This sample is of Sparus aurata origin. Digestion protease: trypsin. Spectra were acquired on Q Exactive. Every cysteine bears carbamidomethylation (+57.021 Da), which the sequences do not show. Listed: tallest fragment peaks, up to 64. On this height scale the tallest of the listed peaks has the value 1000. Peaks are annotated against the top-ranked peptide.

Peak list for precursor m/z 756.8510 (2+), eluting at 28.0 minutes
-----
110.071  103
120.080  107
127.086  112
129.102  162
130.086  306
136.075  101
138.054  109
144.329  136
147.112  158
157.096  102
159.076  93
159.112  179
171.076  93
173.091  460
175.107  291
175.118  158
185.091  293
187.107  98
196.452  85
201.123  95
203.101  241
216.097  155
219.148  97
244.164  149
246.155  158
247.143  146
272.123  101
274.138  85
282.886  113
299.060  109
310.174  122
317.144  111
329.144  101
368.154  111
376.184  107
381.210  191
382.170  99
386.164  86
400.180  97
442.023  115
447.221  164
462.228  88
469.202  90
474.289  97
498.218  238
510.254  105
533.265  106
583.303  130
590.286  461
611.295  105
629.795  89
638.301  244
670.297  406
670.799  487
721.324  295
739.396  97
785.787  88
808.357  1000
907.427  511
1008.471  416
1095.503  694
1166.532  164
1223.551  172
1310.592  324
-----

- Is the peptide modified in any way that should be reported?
  None.

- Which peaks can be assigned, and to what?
  159.076 internal-AS, 159.112 internal-VS-CO, 175.107 a2+, 175.118 y1+, 185.091 b2-H2O+, 187.107 internal-VS, 201.123 internal-TV, 203.101 b2+, 216.097 internal-SGA, 246.155 y2+, 272.123 b3-H2O+, 317.144 internal-TSGA, 329.144 b4-H2O+, 400.180 b5-H2O+, 462.228 y4+, 533.265 y5+, 590.286 y6+, 721.324 y7+, 808.357 y8+, 907.427 y9+, 1008.471 y10+, 1095.503 y11+, 1166.532 y12+, 1223.551 y13+, 1310.592 y14+

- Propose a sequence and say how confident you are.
  1) TTSGASTVSMGASEAR, 99%

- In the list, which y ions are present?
  y1, y2, y4, y5, y6, y7, y8, y9, y10, y11, y12, y13 and y14.

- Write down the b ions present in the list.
  b2.

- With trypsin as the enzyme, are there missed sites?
  No, none.

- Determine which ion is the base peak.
  The identity of the m/z 808.357 peak is y8+: the last 8 residues (SMGASEAR), charge 1+.